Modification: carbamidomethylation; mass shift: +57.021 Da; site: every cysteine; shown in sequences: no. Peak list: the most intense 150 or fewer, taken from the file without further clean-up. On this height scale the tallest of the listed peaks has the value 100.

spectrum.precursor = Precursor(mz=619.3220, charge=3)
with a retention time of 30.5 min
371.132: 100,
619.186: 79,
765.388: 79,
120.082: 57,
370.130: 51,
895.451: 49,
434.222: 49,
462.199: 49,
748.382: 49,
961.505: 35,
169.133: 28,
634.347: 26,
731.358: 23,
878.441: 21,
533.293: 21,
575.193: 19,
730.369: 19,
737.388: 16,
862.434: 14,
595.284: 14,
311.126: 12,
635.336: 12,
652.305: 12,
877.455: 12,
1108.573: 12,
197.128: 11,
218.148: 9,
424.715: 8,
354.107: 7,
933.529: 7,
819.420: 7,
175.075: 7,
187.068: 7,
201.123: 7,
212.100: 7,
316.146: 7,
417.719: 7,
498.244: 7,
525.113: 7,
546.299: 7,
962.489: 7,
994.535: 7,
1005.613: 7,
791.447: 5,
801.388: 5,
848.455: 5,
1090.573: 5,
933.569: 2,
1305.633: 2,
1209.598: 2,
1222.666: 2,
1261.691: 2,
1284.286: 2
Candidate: GGTEHLGLPVFNTVSEAK (high, 99%)
Mods: none
Elemental formula: C82H130N22O27
Precursor error: -1.8 ppm
Backbone bonds with an ion: 10 of 17
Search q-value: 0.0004
Species: Cicer arietinum
Residues the ladder does not order: G1-L6, S15-E16, A17-K18
Peak annotations:
- F immonium, 120.082
- int PV-CO, 169.133
- int PV, 197.128
- y2-NH3, 201.123
- y2, 218.148
- y4, 434.222
- y5, 533.293
- y10^2, 546.299
- b6, 595.284
- y6, 634.347
- b7, 652.305
- y7-H2O, 730.369
- y7-NH3, 731.358
- a8, 737.388
- y7, 748.382
- b8, 765.388
- b9, 862.434
- y8-H2O, 877.455
- y8-NH3, 878.441
- y8, 895.451
- b10, 961.505
- y9, 994.535
- b11-H2O, 1090.573
- b11, 1108.573
- y12, 1261.691
- b13-H2O, 1305.633

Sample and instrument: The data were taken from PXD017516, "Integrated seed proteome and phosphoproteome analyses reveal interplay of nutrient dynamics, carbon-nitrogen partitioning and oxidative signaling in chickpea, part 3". The sample was sourced from Cicer arietinum. The proteins were cleaved with trypsin. MS/MS acquired on TripleTOF 6600.